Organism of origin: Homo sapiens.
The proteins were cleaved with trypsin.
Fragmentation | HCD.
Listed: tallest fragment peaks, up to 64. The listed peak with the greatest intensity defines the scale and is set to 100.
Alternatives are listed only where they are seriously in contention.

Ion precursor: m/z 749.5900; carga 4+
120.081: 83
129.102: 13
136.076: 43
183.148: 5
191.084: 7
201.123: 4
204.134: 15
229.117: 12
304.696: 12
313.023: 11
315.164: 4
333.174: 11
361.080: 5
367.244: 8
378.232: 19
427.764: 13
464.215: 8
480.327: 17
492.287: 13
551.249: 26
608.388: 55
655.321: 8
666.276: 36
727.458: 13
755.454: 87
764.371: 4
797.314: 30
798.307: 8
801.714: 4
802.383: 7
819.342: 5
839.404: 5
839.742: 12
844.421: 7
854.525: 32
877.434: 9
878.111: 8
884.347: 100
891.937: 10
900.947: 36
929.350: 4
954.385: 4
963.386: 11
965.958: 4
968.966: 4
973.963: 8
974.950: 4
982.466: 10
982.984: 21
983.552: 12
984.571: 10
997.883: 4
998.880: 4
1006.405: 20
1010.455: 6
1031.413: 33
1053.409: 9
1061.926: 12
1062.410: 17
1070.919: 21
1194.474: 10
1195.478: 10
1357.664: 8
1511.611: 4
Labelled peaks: y2 204.134 | y3 333.174 | y4 464.215 | y5 551.249 | y6 666.276 | y7 797.314 | y8 884.347 | y9 1031.413 | y10 1194.474 | y14++ 819.342 | y18++ 1006.405 | y19++ 1070.919 | b3 367.244 | b4 480.327 | b5 608.388 | b5++ 304.696 | b6 755.454 | b6++ 378.232 | b7 854.525 | b7++ 427.764 | b8 983.552 | b8++ 492.287 | b12 1357.664 | b16++ 900.947 | b17++ 982.466 | b17+++ 655.321 | y1-H2O 129.102 | y3-H2O 315.164 | y17-NH3++ 954.385 | y18-NH3++ 997.883 | y19-H2O++ 1061.926 | y19-NH3++ 1062.410 | b16-H2O++ 891.937 | b17-NH3++ 973.963 | a6 727.458 | int. VE-CO 201.123 | int. VE 229.117 | F immonium 120.081 | Y immonium 136.076 | y10 M+1 1195.478
Interpretation: RPIIQFVESGDDKNSNYFSMDSMEGK isolated at M+1
Conf.: high, 85%
Modified residues: none
Elemental formula: C128H196N34O45S2
Share of listed intensity explained: 84%
From protein: Tripartite motif-containing protein 29 (TRIM29, Q14134)
Protein positions: 77-102
Species: Homo sapiens
Order taken from the database: R1-I3, S9-D12, K13-N16, G25-K26